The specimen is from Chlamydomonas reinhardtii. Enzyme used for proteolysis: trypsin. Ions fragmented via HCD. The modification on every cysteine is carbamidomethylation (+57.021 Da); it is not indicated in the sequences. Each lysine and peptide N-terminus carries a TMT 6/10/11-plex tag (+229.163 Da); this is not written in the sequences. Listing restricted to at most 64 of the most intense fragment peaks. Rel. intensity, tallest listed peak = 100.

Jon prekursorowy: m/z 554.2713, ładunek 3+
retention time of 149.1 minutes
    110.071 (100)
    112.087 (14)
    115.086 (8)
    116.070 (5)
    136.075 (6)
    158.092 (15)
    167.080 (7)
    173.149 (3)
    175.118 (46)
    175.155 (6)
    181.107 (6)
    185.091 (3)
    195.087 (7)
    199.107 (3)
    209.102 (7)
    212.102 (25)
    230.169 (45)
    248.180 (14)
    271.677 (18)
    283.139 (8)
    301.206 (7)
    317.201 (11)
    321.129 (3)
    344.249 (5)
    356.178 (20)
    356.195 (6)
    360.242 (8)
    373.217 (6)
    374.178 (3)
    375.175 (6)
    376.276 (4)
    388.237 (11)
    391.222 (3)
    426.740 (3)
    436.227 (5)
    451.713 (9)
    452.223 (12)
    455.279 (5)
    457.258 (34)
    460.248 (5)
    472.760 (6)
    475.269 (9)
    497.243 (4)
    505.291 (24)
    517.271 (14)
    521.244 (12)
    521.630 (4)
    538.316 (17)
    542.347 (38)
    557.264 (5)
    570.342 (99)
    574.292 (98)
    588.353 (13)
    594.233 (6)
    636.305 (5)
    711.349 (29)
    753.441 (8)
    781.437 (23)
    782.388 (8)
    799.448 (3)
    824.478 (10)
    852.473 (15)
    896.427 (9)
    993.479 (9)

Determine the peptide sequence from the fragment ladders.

The precursor has m/z 554.2713 and charge 3+, which gives a neutral mass of 1659.792 Da.

Take water plus a proton (19.018) as the start and read the y series from the C-terminus:
y1 175.118: +156.100 = R
y3 373.217: +198.099 = a mass that would fit P + T
y4 460.248: +87.031 = S
y5 517.271: +57.023 = G
y6 574.292: +57.021 = G
y7 711.349: +137.057 = H
y8 782.388: +71.039 = A
y9 896.427: +114.039 = N
y10 993.479: +97.052 = P
Mass difference, last y ion to MH+: 667.32 = unidentified residues

b ions, from the N-terminus, starting at a proton (1.007):
b1 317.201: +316.194 = S with the terminal +229.16
b2 388.237: +71.036 = A

Joining the ladders at b 388.237 and y 993.479: 280.09 = unidentified residues

These steps get as far as SA[280.09 Da]PNAHGGS[198.099 Da]R, leaving the gaps open.

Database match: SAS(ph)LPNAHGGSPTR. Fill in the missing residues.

The gap of 280.09 is S(ph)L, calculated 280.082.
The gap of 198.099 is PT, calculated 198.100.
Its calculated mass is 1659.793 Da, and the precursor gives 1659.792.

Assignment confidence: high, 99%
Peak identities: {"y1 +R": 175.118, "y3 +PT": 373.217, "y4 +S": 460.248, "y5 +G": 517.271, "y6 +G": 574.292, "y7 +H": 711.349, "y7(2+)": 356.178, "y8 +A": 782.388, "y9 +N": 896.427, "y10 +P": 993.479, "y10(2+)": 497.243, "b1 +S": 317.201, "b2 +A": 388.237, "y1-NH3": 158.092, "y3-NH3": 356.195, "y6-NH3": 557.264, "b3-H3PO4": 457.258, "b4-H3PO4": 570.342, "b6-H3PO4": 781.437, "b7-H3PO4": 852.473, "a2": 360.242, "SP-H2O internal": 167.080, "AH-CO internal": 181.107, "SP internal": 185.091, "HG internal": 195.087, "PT internal": 199.107, "AH internal": 209.102, "PN internal": 212.102, "PNA internal": 283.139, "imm H": 110.071, "imm R-NH3": 112.087, "intact tag": 230.169}